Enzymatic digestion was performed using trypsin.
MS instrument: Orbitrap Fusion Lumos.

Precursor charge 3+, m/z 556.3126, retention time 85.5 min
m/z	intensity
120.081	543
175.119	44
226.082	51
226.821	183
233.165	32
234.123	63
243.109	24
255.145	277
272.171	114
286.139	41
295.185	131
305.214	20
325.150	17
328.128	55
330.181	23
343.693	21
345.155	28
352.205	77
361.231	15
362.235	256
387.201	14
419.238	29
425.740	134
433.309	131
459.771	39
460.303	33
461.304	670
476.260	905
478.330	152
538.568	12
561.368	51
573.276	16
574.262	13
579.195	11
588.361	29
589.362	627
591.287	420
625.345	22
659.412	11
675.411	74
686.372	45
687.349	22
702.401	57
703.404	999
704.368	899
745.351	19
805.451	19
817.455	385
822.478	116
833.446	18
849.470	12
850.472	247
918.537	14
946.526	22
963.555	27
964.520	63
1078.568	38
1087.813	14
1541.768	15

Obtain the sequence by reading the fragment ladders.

The neutral mass calculated from the precursor m/z 556.3126 and charge 3+ is 1665.916 Da.

Start at 19.018 (water plus a proton) and follow the y series from the C-terminus:
y1 175.119: +156.101 = R
y2 272.171: +97.052 = P
y3 419.238: +147.067 = F
y4 476.260: +57.022 = G
y5 591.287: +115.027 = D
y6 704.368: +113.081 = L/I
y7 817.455: +113.087 = L/I
y8 964.520: +147.065 = F
y9 1078.568: +114.048 = N
From: last y ion; to: whole peptide (MH+); difference: 588.36 = a gap that fits Q + R, after taking off the terminal +304.21 (order open)

Series: b; read from: N-terminus; start: a proton (1.007):
b1 362.235: +361.228 = G with the terminal +304.21
b2 461.304: +99.069 = V
b3 589.362: +128.058 = Q
b4 703.404: +114.042 = N
b5 850.472: +147.068 = F
b6 963.555: +113.083 = L/I

The matched peptide reads [+304.2071]-GVQNFILDGFPR and has a calculated mass of 1665.916 Da. Telling L from I takes more than these masses.

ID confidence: very strong
Explained peaks: 120.08 [Imm-F], 175.12 [y1], 243.11 [internal QN], 255.15 [y2-17], 272.17 [y2], 286.14 [internal LDG], 305.21 [cleaved tag], 362.24 [b1], 419.24 [y3], 433.31 [a2], 461.30 [b2], 476.26 [y4], 561.37 [a3], 573.28 [y5-18], 574.26 [y5-17], 589.36 [b3], 591.29 [y5], 675.41 [a4], 686.37 [b4-17], 687.35 [y6-17], 703.40 [b4], 704.37 [y6], 817.46 [y7], 822.48 [a5], 833.45 [b5-17], 850.47 [b5], 946.53 [b6-17], 963.56 [b6], 964.52 [y8], 1078.57 [y9]